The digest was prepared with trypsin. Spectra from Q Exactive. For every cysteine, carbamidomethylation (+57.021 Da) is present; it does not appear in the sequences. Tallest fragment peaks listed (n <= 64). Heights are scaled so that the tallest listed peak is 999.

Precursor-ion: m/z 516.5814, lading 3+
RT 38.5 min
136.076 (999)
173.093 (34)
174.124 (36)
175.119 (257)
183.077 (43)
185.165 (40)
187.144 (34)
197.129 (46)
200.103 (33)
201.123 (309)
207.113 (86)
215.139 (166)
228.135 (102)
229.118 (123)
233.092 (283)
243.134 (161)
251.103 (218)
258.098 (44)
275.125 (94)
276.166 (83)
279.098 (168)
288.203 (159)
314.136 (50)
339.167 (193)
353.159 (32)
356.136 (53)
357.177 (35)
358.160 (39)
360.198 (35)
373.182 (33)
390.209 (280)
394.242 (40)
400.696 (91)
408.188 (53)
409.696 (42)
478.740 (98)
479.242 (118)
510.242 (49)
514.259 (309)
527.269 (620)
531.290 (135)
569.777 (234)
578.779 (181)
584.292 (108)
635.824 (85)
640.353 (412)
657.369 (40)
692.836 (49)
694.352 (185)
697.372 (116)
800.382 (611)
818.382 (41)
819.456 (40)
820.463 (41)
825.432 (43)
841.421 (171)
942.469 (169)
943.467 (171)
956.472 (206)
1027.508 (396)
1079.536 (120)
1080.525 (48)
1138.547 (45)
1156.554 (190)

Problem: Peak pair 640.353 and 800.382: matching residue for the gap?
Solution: The residue mass of cysteine (C) with carbamidomethylation is 160.031, which matches the gap of 160.029.

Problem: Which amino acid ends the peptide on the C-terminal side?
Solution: It is arginine (R).

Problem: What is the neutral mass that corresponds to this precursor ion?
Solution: From (m/z − 1.00728) × 3 we get 1546.722 Da.

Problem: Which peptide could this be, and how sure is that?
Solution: YDIEAK[Formyl]CLHNTR
Match probability: 90%

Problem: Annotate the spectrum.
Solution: [(136.076, "immonium Y"), (527.269, "y4"), (800.382, "y6"), (640.353, "y5"), (1027.508, "y8"), (514.259, "y8^2"), (201.123, "internal-DI-CO"), (390.209, "y3"), (175.119, "y1"), (569.777, "y9-H2O^2"), (251.103, "a2"), (956.472, "y7"), (339.167, "internal-EAK[Formyl]-H2O"), (1156.554, "y9"), (578.779, "y9^2"), (279.098, "b2"), (215.139, "internal-IE-CO"), (243.134, "internal-IE"), (229.118, "internal-DI"), (479.242, "y7^2+i"), (228.135, "internal-AK[Formyl]"), (478.740, "y7^2"), (400.696, "y6^2"), (276.166, "y2"), (692.836, "y11^2"), (510.242, "y4-NH3"), (1138.547, "y9-H2O"), (358.160, "internal-DIE"), (357.177, "internal-EAK[Formyl]"), (373.182, "y3-NH3"), (353.159, "internal-HNT")]

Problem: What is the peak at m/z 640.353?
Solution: The peak at m/z 640.353 is the ion y5, which here means the last 5 residues (LHNTR), charge 1+.

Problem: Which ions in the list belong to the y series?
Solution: y1, y2, y3, y4, y5, y6, y7, y8, y9 and y11.